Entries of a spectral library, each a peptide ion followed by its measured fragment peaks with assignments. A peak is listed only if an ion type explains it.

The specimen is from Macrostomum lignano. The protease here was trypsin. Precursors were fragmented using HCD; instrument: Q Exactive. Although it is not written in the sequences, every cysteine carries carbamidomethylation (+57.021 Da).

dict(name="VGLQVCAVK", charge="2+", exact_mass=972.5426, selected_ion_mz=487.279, peaks=[(874.48, 100.0, "y8"), (576.32, 88.6, "y5"), (477.25, 83.9, "y4"), (129.10, 77.3, "a2"), (147.11, 65.0, "y1"), (101.07, 57.9, "immonium Q"), (704.38, 56.8, "y6"), (157.10, 51.9, "b2"), (130.09, 43.9, "y1-NH3"), (331.14, 42.6, "internal VCA"), (687.35, 38.6, "y6-NH3"), (317.22, 32.6, "y3"), (299.17, 29.3, "internal GLQ"), (270.18, 16.7, "b3"), (817.46, 15.1, "y7"), (459.20, 12.2, "internal QVCA"), (133.04, 11.6, "immonium C(cam)"), (246.18, 10.5, "y2"), (398.24, 9.6, "b4")])
Reliability: 0.99

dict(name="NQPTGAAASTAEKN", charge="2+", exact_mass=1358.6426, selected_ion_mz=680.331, peaks=[(1117.55, 100.0, "y12"), (226.08, 94.8, "b2-NH3"), (243.11, 94.5, "b2"), (115.05, 29.9, "y1-H2O"), (919.45, 29.3, "y10"), (649.32, 24.6, "y6"), (261.16, 23.4, "y2"), (791.39, 18.5, "y8"), (720.35, 16.9, "y7"), (1020.49, 14.7, "y11"), (327.17, 14.1, "internal QPT"), (398.20, 13.7, "internal PTGAA"), (1100.52, 13.4, "y12-NH3"), (469.24, 13.4, "internal PTGAAA"), (559.28, 13.3, "y12++"), (215.11, 12.7, "a2"), (1099.54, 11.4, "y12-H2O"), (562.28, 10.4, "y5"), (899.42, 10.1, "b10"), (423.20, 10.0, "b4-H2O"), (133.06, 9.7, "y1"), (461.23, 8.9, "y4"), (101.07, 5.8, "immonium Q"), (340.16, 5.2, "b3")])
Reliability: 0.99